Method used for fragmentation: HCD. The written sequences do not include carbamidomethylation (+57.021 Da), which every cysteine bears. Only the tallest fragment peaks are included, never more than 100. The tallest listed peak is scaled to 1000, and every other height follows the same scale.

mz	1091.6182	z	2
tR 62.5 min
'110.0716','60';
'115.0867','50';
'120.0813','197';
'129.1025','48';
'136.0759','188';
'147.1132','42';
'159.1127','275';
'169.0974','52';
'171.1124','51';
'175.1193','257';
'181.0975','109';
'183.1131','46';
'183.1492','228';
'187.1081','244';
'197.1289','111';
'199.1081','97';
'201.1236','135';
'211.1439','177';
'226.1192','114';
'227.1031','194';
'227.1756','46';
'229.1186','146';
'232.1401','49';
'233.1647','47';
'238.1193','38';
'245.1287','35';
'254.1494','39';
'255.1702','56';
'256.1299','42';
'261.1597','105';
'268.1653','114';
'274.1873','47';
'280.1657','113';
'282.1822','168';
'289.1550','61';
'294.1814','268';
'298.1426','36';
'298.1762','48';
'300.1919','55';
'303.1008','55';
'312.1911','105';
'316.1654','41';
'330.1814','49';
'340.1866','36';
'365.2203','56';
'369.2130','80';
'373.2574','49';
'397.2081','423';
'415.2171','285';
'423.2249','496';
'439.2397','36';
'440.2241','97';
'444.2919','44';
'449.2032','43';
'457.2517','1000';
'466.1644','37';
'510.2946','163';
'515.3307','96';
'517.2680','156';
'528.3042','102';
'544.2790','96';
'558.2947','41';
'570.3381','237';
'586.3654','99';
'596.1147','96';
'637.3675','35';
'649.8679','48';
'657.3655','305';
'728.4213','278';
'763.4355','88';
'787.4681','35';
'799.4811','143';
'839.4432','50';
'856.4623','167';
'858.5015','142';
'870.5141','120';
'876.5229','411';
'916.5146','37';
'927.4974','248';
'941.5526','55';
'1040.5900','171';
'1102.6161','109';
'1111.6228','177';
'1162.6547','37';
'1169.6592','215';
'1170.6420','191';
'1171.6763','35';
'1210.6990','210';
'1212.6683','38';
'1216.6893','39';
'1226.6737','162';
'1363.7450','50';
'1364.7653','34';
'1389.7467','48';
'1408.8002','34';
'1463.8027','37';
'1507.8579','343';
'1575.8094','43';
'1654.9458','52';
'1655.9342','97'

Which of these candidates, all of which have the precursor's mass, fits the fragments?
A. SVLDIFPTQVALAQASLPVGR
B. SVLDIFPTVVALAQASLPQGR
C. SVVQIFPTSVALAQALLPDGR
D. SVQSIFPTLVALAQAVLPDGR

Option B: SVLDIFPTVVALAQASLPQGR. Count the b and y ions that match: 8 for A, 16 for B, 4 for C and 3 for D.

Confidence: near certain, 99%
Identified fragments:
  175.1193 y1
  232.1401 y2
  457.2517 y4
  570.3381 y5
  657.3655 y6
  856.4623 y8
  927.4974 y9
  1040.5900 y10
  1111.6228 y11
  1210.6990 y12
  1507.8579 y15
  1654.9458 y16
  187.1081 b2
  300.1919 b3
  415.2171 b4
  528.3042 b5
  439.2397 y4-H2O
  440.2241 y4-NH3
  839.4432 y8-NH3
  169.0974 b2-H2O
  282.1822 b3-H2O
  397.2081 b4-H2O
  510.2946 b5-H2O
  159.1127 a2
  171.1124 int(VA)
  181.0975 int(PT-H2O)
  183.1131 int(TV-H2O)
  183.1492 int(LP-CO)
  199.1081 int(PT)
  201.1236 int(TV)
  211.1439 int(LP)
  226.1192 int(PQ)
  229.1186 int(LD)
  233.1647 int(IF-CO)
  245.1287 int(FP)
  261.1597 int(IF)
  280.1657 int(PTV-H2O)
  298.1762 int(PTV)
  369.2130 int(ASLP)
  120.0813 imm F